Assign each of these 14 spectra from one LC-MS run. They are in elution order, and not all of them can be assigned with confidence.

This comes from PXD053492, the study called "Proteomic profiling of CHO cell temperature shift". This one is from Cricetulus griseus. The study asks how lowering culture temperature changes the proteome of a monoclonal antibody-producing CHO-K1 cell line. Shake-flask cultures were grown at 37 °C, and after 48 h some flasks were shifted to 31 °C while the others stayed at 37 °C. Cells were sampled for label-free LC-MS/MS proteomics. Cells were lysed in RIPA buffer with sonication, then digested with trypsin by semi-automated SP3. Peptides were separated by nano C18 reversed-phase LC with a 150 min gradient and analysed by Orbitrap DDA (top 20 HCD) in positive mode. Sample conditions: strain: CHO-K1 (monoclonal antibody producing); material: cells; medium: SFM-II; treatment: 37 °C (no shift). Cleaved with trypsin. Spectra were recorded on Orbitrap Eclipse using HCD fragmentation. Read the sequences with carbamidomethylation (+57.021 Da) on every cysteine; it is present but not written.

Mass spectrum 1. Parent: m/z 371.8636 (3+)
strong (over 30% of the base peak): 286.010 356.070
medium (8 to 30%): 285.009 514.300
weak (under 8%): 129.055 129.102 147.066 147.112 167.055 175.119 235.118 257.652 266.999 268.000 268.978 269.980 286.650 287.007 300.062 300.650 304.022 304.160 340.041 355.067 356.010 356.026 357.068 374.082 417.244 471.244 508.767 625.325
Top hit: PHHVEPLER
Estimated confidence: 90%
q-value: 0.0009
Peaks accounted for: y1 = 175.12 | b2 = 235.12 | y4(2+) = 257.65 | b5(2+) = 300.65 | y2 = 304.16 | y3 = 417.24 | b4 = 471.24 | y8(2+) = 508.77 | y4 = 514.30 | y5-H2O = 625.33

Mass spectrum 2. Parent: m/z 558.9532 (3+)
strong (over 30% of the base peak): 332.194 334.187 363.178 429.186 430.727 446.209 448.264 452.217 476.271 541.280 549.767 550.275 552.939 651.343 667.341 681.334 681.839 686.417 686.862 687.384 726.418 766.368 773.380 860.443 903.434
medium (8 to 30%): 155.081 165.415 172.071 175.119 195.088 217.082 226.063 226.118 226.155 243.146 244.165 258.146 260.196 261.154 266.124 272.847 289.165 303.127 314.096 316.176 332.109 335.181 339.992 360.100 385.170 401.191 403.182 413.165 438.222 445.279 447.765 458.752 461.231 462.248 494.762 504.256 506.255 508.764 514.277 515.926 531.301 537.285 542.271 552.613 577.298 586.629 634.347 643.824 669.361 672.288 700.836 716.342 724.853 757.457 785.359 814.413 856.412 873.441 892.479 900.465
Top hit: KPSPGEAFPEKETTR as its M+1 isotope
Estimated confidence: 99%
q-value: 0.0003
Peaks accounted for: y1 = 175.12 | b2 = 226.16 | y7(2+) = 430.73 | y8(2+) = 504.26 | y4 = 506.26 | precursor-H2O(3+) = 552.61 | precursor-NH3(3+) = 552.94 | y5 = 634.35 | b7 = 667.34 | y12(2+) = 681.33 | y12(2+) isotope = 681.84 | y13-NH3(2+) = 716.34 | y13(2+) = 724.85 | y14(2+) = 773.38 | b8 = 814.41 | y7 = 860.44

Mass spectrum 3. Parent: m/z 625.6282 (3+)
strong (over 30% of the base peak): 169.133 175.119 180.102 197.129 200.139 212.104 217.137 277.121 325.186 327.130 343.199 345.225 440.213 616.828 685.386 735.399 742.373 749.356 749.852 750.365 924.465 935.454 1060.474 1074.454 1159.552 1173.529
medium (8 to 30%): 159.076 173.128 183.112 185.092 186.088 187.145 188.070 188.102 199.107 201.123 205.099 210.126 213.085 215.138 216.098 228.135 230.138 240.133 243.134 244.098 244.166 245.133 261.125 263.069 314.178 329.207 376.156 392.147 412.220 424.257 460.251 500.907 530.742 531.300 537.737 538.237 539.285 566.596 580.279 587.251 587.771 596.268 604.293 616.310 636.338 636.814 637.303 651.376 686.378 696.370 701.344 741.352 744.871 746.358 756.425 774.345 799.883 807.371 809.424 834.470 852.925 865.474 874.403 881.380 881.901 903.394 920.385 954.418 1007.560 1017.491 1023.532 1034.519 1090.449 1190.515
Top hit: IM(diox)DPNIVGNEHYDVAR
Estimated confidence: 40%
Peaks accounted for: y1 = 175.12 | b2 = 277.12 | y3 = 345.23 | b3 = 392.15 | y4 = 460.25 | y9(2+) = 530.74 | y10(2+) = 580.28 | y11(2+) = 636.81 | y13(2+) = 742.37 | y14(2+) = 799.88 | y15(2+) = 881.38 | y9 = 1060.47 | y10 = 1159.55

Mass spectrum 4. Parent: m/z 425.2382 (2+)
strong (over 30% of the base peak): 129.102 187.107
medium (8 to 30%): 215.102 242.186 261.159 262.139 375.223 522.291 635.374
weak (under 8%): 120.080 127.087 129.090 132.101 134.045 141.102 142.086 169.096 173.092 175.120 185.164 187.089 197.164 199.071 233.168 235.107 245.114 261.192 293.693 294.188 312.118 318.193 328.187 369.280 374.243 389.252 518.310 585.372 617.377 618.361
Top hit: DVLFLKD
Estimated confidence: 95%
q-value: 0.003
Peaks accounted for: immonium F = 120.08 | y1 = 134.05 | a2 = 187.11 | b2 = 215.10 | int. LK = 242.19 | y2-NH3 = 245.11 | int. LF = 261.16 | y2 = 262.14 | y5(2+) = 318.19 | b3 = 328.19 | int. LFL = 374.24 | y3 = 375.22 | int. FLK = 389.25 | y4 = 522.29 | y5 = 635.37

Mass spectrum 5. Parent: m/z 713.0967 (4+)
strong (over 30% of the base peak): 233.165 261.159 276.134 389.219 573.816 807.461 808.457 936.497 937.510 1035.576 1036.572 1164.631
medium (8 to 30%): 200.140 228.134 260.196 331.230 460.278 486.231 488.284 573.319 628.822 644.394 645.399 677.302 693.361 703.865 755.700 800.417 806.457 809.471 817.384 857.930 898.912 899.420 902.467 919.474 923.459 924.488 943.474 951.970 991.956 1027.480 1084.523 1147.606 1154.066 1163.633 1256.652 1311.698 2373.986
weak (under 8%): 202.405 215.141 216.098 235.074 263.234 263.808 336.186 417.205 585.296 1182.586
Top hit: NTVGNVPLAWYDDFPHVGYDLDGKR as its M+1 isotope
Estimated confidence: 90%
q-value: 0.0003
Source protein: Ribosome biogenesis protein BOP1 (Bop1, G3HWM5)
Residues: 120-144
Protein's organism: Cricetulus griseus
Peaks accounted for: b2 = 216.10 | b5 = 486.23 | b6 = 585.30 | y11(2+) = 628.82 | y12-H2O(2+) = 693.36 | y14(2+) = 817.38 | y15(2+) = 898.91 | y15(2+) isotope = 899.42 | y8 = 923.46 | y17(2+) = 1027.48 | y11 = 1256.65

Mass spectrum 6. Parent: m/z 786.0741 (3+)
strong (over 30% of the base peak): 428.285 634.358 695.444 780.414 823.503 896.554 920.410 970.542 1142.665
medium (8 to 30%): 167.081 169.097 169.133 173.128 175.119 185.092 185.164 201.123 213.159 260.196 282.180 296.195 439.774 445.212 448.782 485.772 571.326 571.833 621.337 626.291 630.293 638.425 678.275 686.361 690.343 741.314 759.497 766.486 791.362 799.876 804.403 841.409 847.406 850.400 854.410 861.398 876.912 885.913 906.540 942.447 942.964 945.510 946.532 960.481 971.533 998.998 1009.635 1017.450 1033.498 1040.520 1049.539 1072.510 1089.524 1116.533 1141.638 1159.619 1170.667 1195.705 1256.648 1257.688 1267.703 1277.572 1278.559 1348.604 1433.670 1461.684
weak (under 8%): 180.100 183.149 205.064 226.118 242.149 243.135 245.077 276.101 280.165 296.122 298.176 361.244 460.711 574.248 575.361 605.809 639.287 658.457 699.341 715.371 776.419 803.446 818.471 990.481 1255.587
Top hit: IVSW(diox)SQAGVEPSIM(ox)GAGPIPAIK
Estimated confidence: 85%
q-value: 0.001
Source protein: Acetyl-CoA acetyltransferase, cytosolic (LOC100760000, G3HGP4)
Residues: 280-302
Protein's organism: Cricetulus griseus
Peaks accounted for: a2 = 185.16 | b2 = 213.16 | int. AGP = 226.12 | y2 = 260.20 | int. M(ox)GA = 276.10 | int. PSI-H2O = 280.17 | b3-H2O = 282.18 | int. PSI = 298.18 | y4 = 428.29 | int. PSIM(ox) = 445.21 | y10(2+) = 485.77 | y13(2+) = 634.36 | y6 = 638.43 | y7 = 695.44 | y8 = 766.49 | precursor-NH3(3+) = 780.41 | y17-H2O(2+) = 803.45 | b7 = 804.40 | y9 = 823.50 | b8 = 861.40 | y10-CH4SO = 906.54 | b9 = 960.48 | y10 = 970.54 | b10-NH3 = 1072.51 | b10 = 1089.52 | y12 = 1170.67 | b12-H2O = 1255.59 | y13 = 1267.70

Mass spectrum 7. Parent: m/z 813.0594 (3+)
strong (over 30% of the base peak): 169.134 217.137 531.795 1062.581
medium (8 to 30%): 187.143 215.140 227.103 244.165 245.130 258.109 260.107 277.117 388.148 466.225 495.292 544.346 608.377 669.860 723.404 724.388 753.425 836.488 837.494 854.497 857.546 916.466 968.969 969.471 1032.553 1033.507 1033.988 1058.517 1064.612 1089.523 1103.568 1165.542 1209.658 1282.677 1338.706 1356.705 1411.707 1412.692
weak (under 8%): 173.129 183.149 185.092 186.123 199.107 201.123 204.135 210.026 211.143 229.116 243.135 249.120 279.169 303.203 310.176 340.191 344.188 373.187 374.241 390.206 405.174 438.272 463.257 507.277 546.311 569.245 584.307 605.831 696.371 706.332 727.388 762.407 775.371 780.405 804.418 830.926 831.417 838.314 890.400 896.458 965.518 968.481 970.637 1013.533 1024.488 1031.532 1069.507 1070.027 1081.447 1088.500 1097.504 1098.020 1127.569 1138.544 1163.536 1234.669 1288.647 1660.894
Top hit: IMQEFESDTFFPEIDLGKYK
Estimated confidence: 75%
Peaks accounted for: a2 = 217.14 | b2 = 245.13 | y2 = 310.18 | b3 = 373.19 | int. QEF = 405.17 | y3 = 438.27 | y4 = 495.29 | y9(2+) = 531.80 | y5 = 608.38 | y11-H2O(2+) = 669.86 | y6 = 723.40 | y7 = 836.49 | y8 = 965.52 | y16(2+) = 968.48 | y17-NH3(2+) = 1024.49 | y9 = 1062.58 | b9 = 1081.45 | y18-NH3(2+) = 1088.50 | y10 = 1209.66 | y11-H2O = 1338.71 | y11 = 1356.71

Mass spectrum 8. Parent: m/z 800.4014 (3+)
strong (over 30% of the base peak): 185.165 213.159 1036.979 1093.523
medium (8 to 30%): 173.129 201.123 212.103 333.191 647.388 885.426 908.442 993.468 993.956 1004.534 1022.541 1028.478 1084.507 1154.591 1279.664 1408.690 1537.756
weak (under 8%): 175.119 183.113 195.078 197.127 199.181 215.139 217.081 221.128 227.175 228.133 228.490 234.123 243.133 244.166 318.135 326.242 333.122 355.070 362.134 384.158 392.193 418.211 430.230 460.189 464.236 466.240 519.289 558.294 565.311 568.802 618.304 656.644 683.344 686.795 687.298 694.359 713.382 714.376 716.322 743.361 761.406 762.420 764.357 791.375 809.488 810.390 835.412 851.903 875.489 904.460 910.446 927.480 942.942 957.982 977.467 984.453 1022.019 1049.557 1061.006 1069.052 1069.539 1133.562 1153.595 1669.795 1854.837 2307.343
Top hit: VILSTDTMEEFQELDKSVWK as its M+1 isotope
Estimated confidence: 99%
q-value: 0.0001
Source protein: Mitochondrial nucleoid factor 1 (LOC100773172, G3I6V1)
Residues: 90-109
Protein's organism: Cricetulus griseus
Peaks accounted for: int. LS-CO = 173.13 | int. LS-H2O = 183.11 | a2 = 185.17 | int. IL-CO = 199.18 | int. LS = 201.12 | b2 = 213.16 | int. EL-CO = 215.14 | int. TD = 217.08 | int. IL = 227.18 | int. EL = 243.13 | b3 = 326.24 | y2 = 333.19 | int. DKSV = 430.23 | y4 = 519.29 | y9-NH3(2+) = 558.29 | y5 = 647.39 | y6 = 762.42 | y7 = 875.49 | y14(2+) = 885.43 | y15(2+) = 942.94 | y16-H2O(2+) = 984.45 | y16(2+) = 993.47 | y8 = 1004.53 | y17-NH3(2+) = 1028.48 | y17(2+) = 1036.98 | y18-H2O(2+) = 1084.51 | y18(2+) = 1093.52 | y10 = 1279.66 | y11 = 1408.69 | y12 = 1537.76

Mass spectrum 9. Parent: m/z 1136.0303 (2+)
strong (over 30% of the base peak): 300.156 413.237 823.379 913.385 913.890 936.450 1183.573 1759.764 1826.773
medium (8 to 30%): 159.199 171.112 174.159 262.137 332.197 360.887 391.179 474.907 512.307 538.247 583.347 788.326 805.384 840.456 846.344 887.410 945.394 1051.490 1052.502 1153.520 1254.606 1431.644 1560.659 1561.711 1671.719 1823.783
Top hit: AVEIVAQEM(ox)MTDLPSTFEDK as its M+1 isotope
Estimated confidence: 55%
Also possible: AVEIVAQEMM(ox)TDLPSTFEDK as its M+1 isotope, 40%
Source protein: Sterol carrier protein 2 (Scp2, G3GW11)
Residues: 251-270
Protein's organism: Cricetulus griseus
Peaks accounted for for the leading candidate: b2 = 171.11 | y2 = 262.14 | b3 = 300.16 | y3 = 391.18 | b4 = 413.24 | b5 = 512.31 | y4 = 538.25 | b6 = 583.35 | y7-H2O = 805.38 | y7 = 823.38 | b8 = 840.46 | y8 = 936.45 | y9 = 1051.49 | y9 isotope = 1052.50

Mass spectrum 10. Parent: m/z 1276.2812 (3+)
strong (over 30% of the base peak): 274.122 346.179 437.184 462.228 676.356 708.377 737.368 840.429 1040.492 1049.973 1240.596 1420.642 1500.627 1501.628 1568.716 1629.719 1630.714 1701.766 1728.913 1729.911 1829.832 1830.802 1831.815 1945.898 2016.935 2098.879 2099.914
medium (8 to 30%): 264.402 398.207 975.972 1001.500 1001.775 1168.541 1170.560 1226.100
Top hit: AMASINERPIIFALSNPTAQAECTAEEAYTLTEGR as its M+1 isotope
Estimated confidence: 40%
Also possible: AMASIN(deam)ERPIIFALSNPTAQAECTAEEAYTLTEGR, 10%
Peaks accounted for for the leading candidate: b3 = 274.12 | y4 = 462.23 | y6 = 676.36 | y10 = 1168.54 | y14 = 1629.72 | y14 isotope = 1630.71 | b16 = 1728.91 | b16 isotope = 1729.91

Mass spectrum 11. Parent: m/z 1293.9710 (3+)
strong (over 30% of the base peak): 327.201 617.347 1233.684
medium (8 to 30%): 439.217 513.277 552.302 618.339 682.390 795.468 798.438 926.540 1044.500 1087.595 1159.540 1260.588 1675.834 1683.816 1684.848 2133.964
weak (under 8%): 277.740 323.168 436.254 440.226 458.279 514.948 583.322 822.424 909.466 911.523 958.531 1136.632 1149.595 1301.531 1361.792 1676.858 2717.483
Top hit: VQVWPGPSGYSSLTALENSTEGEQQPPQLFVLYEK as its M+1 isotope
Estimated confidence: 50%
Peaks accounted for: int. QPP = 323.17 | b3 = 327.20 | int. PPQL = 436.25 | y3 = 439.22 | int. VWPG = 440.23 | b4 = 513.28 | y4 = 552.30 | int. PPQLF = 583.32 | y10(2+) = 617.35 | int. PPQLFV = 682.39 | y6 = 798.44 | y7 = 911.52 | y9 = 1136.63 | y10 = 1233.68 | y31(2+) = 1683.82

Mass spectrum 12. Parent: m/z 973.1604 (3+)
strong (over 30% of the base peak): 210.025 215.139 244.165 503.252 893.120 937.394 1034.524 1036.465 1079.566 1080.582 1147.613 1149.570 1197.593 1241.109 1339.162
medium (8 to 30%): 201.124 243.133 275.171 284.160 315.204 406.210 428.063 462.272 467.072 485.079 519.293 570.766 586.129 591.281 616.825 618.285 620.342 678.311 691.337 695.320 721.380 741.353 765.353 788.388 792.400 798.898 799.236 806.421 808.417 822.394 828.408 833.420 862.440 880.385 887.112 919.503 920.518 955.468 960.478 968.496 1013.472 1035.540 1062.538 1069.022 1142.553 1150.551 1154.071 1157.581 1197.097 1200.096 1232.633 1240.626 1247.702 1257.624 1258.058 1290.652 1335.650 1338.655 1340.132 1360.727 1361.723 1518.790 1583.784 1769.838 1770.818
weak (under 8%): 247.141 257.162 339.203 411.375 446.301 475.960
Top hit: LGAPVSSGLSDLFDLTSGVGTLSGSYVAPK with a sodium ion in place of a proton (+21.982 Da) (unlocalised)
Estimated confidence: 40%
Peaks accounted for: y2 = 244.17 | y3 = 315.20 | b4 = 339.20 | y7 = 721.38 | y8 = 808.42 | y11-NH3 = 1062.54 | y11 = 1079.57 | y24(2+) = 1197.10 | y24(2+) isotope = 1197.59 | y25(2+) = 1240.63 | y27(2+) = 1338.66 | y16-H2O = 1518.79

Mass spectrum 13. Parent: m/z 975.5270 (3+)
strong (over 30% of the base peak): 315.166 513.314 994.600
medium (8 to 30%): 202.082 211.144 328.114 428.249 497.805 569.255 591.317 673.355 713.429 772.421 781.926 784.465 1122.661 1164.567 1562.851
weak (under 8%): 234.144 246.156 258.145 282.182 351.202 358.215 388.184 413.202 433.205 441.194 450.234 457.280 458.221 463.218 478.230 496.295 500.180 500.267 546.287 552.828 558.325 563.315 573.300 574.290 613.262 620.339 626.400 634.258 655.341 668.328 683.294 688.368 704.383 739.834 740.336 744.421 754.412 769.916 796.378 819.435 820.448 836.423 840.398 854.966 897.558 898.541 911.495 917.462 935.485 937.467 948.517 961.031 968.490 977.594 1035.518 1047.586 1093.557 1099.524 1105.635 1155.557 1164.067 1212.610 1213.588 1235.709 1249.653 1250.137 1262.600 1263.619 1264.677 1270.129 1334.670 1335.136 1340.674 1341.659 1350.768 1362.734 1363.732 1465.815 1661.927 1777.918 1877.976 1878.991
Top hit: SNLIYPIFVTDVPDDIQPIASLPGIAR
Estimated confidence: 99%
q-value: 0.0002
Source protein: Delta-aminolevulinic acid dehydratase (Alad, G3HHZ9)
Residues: 29-55
Protein's organism: Cricetulus griseus
Peaks accounted for: b2 = 202.08 | int. PI = 211.14 | y2 = 246.16 | int. PIA = 282.18 | b3 = 315.17 | int. PDD = 328.11 | int. TDVP = 413.20 | b4 = 428.25 | int. PDDI = 441.19 | int. PIFV = 457.28 | int. FVTD = 463.22 | y10(2+) = 497.81 | y5 = 513.31 | y11-H2O(2+) = 552.83 | int. PIFVT = 558.33 | a5 = 563.32 | int. PDDIQ = 569.26 | b5-H2O = 573.30 | b5-NH3 = 574.29 | b5 = 591.32 | y6 = 626.40 | int. PIFVTD = 673.36 | b6 = 688.37 | y7 = 713.43 | y15(2+) = 781.93 | y8 = 784.47 | y9 = 897.56 | b8 = 948.52 | y10 = 994.60 | b9 = 1047.59 | y11-NH3 = 1105.64 | y11 = 1122.66 | y13 = 1350.77 | b12 = 1362.73 | b12 isotope = 1363.73 | y14 = 1465.82 | y15 = 1562.85 | y16 = 1661.93 | y18 = 1877.98 | y18 isotope = 1878.99

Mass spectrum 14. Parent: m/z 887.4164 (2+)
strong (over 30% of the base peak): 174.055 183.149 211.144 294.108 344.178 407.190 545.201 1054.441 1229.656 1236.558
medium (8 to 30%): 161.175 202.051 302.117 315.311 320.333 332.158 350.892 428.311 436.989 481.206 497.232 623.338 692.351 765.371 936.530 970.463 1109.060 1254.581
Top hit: GADPGM(ox)PEPSVLSLLW(diox)G
Estimated confidence: 30%
Also possible: GADP(ox)GMPEPSVLSLLW(diox)G, 10%
Peaks accounted for for the leading candidate: y2 = 294.11 | int. PGM(ox) = 302.12 | y3 = 407.19 | b6-CH4SO = 481.21 | b6 = 545.20 | int. PEPSVL = 623.34 | b11 = 1054.44 | y11 = 1229.66 | b13-H2O = 1236.56 | b13 = 1254.58